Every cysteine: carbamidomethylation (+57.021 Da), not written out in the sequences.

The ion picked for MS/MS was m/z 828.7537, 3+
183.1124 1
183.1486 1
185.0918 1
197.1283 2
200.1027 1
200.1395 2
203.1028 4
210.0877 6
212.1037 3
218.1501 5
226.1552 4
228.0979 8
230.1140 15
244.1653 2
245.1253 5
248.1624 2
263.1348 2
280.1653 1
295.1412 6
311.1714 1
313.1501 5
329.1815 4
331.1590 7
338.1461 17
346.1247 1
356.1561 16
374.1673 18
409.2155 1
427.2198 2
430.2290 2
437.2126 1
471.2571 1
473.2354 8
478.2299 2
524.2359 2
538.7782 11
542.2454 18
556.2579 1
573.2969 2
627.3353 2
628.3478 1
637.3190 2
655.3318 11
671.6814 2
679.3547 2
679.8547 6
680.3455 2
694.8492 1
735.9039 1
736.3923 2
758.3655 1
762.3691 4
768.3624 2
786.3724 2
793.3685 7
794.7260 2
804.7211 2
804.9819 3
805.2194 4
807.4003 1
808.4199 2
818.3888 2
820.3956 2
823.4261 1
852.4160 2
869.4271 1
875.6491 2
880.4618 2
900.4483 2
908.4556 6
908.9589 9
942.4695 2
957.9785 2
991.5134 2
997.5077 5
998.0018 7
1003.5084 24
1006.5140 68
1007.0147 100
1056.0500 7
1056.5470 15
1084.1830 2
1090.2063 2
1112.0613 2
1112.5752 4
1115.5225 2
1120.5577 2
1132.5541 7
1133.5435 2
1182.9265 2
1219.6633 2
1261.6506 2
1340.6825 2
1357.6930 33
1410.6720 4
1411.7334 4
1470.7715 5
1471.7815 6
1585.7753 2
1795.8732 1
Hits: {"(carb)-TTQVPVTEDLPKEPLGSTNSEAK": "very high"}
Modifications: carbamylation on the N-terminus | Chemical formula: C105H174N28O41 | Theoretical neutral mass: 2483.2391 Da | Precursor mass error: +0.1 ppm | From protein: PR domain zinc finger protein 2 (PRDM2, Q13029) | Taxon: Homo sapiens | Order not fixed by the main ion series: T1-Q3, T7-D9, P11-K12, P14-L15, G16-E21, A22-K23
Fragment assignments:
y(2)-H2O: 200.1395
y(2): 218.1501
b(2)-H2O: 228.0979
y(3)-H2O: 329.1815
internal TED: 346.1247
b(3)-H2O: 356.1561
b(3): 374.1673
internal PVTE: 427.2198
b(4): 473.2354
internal PVTED: 542.2454
internal PVTEDL: 655.3318
y(13)²⁺: 679.3547
y(14)²⁺: 735.9039
y(8): 793.3685
y(17)²⁺: 908.4556
y(17)²⁺ iso1: 908.9589
y(18)²⁺: 957.9785
y(19)-H2O²⁺: 997.5077
y(19)-NH3²⁺: 998.0018
y(10): 1003.5084
y(19)²⁺: 1006.5140
y(19)²⁺ iso1: 1007.0147
y(20)²⁺: 1056.0500
y(20)²⁺ iso1: 1056.5470
y(11)-NH3: 1115.5225
y(11): 1132.5541
y(13)-NH3: 1340.6825
y(13): 1357.6930
y(14): 1470.7715
y(14) iso1: 1471.7815

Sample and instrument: Species sampled: Homo sapiens. Proteolysis was carried out with trypsin. Peptide fragmentation: HCD.